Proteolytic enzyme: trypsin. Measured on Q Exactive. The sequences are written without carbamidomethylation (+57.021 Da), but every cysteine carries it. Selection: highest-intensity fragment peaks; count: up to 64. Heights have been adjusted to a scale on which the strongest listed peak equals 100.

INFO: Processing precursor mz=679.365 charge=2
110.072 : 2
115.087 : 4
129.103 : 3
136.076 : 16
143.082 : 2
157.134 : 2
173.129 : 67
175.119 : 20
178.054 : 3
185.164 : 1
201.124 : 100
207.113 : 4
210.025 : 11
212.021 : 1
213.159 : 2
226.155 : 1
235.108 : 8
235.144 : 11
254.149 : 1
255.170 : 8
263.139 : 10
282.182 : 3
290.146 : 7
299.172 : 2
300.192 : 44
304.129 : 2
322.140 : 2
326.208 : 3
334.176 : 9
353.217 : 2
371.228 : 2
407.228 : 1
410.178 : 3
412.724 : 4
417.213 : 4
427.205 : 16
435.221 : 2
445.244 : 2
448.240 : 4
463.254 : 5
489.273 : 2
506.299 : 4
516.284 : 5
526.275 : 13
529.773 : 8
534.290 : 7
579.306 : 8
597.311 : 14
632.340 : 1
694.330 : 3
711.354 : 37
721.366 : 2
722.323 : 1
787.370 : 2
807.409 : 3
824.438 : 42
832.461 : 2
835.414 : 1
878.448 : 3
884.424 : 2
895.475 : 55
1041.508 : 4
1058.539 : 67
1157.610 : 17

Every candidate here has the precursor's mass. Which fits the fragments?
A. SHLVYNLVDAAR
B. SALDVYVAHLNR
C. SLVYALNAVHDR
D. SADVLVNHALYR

Answer: C, SLVYALNAVHDR.

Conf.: almost certain
Peaks accounted for:
m/z 110.072: imm. H
m/z 136.076: imm. Y
m/z 173.129: a2
m/z 175.119: y1
m/z 185.164: int. LV-28
m/z 201.124: b2
m/z 207.113: int. YA-28
m/z 213.159: int. LV
m/z 235.108: int. YA
m/z 235.144: int. VY-28
m/z 263.139: int. VY
m/z 282.182: b3-18
m/z 290.146: y2
m/z 299.172: int. ALN
m/z 300.192: b3
m/z 334.176: int. VYA
m/z 410.178: y3-17
m/z 412.724: y7^2+
m/z 427.205: y3
m/z 445.244: b4-18
m/z 448.240: y8^2+
m/z 463.254: b4
m/z 506.299: a5
m/z 516.284: b5-18
m/z 526.275: y4
m/z 529.773: y9^2+
m/z 534.290: b5
m/z 579.306: y10^2+
m/z 597.311: y5
m/z 694.330: y6-17
m/z 711.354: y6
m/z 807.409: y7-17
m/z 824.438: y7
m/z 832.461: b8
m/z 878.448: y8-17
m/z 895.475: y8
m/z 1041.508: y9-17
m/z 1058.539: y9
m/z 1157.610: y10